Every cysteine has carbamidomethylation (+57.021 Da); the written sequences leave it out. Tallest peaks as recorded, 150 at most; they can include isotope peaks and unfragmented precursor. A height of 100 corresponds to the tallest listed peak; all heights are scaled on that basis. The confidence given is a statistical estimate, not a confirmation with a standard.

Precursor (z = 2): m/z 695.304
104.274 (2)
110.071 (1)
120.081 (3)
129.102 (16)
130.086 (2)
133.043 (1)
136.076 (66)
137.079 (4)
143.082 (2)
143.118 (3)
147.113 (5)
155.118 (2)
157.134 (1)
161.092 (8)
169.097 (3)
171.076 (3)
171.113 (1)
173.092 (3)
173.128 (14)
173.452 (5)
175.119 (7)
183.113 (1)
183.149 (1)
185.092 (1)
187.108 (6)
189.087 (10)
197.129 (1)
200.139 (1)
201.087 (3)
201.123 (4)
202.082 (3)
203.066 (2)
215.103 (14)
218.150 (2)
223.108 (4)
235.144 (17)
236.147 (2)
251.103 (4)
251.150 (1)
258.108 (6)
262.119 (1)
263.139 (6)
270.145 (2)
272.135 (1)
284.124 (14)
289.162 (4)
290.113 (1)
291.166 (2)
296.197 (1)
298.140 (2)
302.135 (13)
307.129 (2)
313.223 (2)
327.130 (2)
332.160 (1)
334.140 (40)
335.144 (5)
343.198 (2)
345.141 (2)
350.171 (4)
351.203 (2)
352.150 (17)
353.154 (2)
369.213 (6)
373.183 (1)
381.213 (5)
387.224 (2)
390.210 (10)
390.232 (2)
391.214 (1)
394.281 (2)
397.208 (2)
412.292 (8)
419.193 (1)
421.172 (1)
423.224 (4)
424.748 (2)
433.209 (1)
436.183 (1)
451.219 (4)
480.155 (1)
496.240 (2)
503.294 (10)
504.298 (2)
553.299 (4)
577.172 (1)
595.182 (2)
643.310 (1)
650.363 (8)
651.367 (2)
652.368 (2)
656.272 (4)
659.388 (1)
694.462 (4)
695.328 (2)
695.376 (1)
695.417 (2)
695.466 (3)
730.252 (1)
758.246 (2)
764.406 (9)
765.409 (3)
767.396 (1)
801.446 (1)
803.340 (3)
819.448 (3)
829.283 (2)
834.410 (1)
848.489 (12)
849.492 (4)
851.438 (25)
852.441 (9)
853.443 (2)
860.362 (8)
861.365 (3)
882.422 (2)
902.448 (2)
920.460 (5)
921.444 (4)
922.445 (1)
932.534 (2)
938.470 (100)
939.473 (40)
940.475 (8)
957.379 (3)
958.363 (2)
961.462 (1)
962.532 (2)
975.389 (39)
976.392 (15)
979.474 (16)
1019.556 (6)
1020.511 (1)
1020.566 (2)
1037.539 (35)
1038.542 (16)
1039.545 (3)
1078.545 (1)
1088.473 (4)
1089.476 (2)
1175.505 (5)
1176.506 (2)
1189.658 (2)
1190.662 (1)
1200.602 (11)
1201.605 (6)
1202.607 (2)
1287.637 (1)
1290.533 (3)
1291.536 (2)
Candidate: VDSIN(deam)GFCDYAK - 0.99
PTMs: deamidation on N5
Monoisotopic mass: 1388.5918 Da
Cleavages seen: 11 of 11
Explained peaks: 147.113 y1, 218.150 y2, 381.213 y3, 496.240 y4, 656.272 y5, 803.340 y6, 860.362 y7, 975.389 y8, 1088.473 y9, 1175.505 y10, 1290.533 y11, 215.103 b2, 302.135 b3, 129.102 y1-H2O, 130.086 y1-NH3, 200.139 y2-H2O, 201.123 y2-NH3, 957.379 y8-H2O, 958.363 y8-NH3, 284.124 b3-H2O, 397.208 b4-H2O, 187.108 a2, 433.209 int IN(deam)GF, 480.155 int N(deam)GFC, 120.081 immonium F, 133.043 immonium C(cam), 136.076 immonium Y, 137.079 immonium Y M+1, 861.365 y7 M+1, 976.392 y8 M+1, 1089.476 y9 M+1, 1176.506 y10 M+1, 1291.536 y11 M+1

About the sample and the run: The study covers Sulfurospirillum multivorans and Sulfurospirillum cavolei NBRC 109482. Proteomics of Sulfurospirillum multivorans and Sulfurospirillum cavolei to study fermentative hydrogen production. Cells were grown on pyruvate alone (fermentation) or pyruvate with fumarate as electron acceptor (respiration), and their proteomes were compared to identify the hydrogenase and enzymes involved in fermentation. Protease for the digest: trypsin. How were the spectra acquired? On Orbitrap Fusion, using HCD.